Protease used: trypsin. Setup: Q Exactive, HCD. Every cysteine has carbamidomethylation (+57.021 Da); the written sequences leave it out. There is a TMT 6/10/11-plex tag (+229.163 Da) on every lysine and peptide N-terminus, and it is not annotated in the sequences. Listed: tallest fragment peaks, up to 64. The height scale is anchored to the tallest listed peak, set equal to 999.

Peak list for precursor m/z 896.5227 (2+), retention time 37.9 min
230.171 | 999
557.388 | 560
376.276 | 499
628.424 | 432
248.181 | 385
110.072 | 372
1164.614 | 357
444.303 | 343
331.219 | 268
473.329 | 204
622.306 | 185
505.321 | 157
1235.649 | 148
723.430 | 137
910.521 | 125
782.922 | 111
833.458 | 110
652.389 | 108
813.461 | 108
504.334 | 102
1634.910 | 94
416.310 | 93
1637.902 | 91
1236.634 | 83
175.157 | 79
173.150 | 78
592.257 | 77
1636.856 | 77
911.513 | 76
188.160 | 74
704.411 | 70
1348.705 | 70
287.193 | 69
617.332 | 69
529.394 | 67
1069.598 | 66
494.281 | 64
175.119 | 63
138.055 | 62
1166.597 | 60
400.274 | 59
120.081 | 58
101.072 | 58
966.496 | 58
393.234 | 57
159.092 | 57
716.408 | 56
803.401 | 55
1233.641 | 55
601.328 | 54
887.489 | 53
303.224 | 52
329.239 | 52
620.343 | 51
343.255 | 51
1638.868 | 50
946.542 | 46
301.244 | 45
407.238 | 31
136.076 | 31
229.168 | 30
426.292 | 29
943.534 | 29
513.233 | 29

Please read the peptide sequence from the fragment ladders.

In neutral form, the 2+ precursor at m/z 896.5227 has a mass of 1791.031 Da.

Beginning at water plus a proton (19.018), read the y ions from the C-terminus:
y1 376.276: +357.258 = K(+229.16)
y2 505.321: +129.045 = E
y3 652.389: +147.068 = F
y4 723.430: +71.041 = A
y? 1164.614: +441.184 = a gap (residues unknown)
y? 1235.649: +71.035 = A
Spacing between the final y ion and MH+: 556.39 = a gap (residues unknown)

b ions, from the N-terminus, starting at a proton (1.007):
b1 331.219: +330.212 = T with the terminal +229.16
b2 444.303: +113.084 = L/I
b3 557.388: +113.085 = L/I
b4 628.424: +71.036 = A

From these steps alone: TLLA(441.184 Da)AFEK. Mass does not tell L from I, so L stands for either.

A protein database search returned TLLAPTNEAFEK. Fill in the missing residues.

Gap 441.184 -> PTNE (441.186)
The peptide's calculated mass is 1791.018 Da.

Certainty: confident
Assigned peaks:
376.276,y1
505.321,y2
652.389,y3
723.430,y4
1164.614,y8
1235.649,y9
331.219,b1
444.303,b2
557.388,b3
628.424,b4
426.292,b2-H2O
303.224,a1
416.310,a2
529.394,a3
513.233,internal PTNEA
120.081,Imm-F
230.171,cleaved tag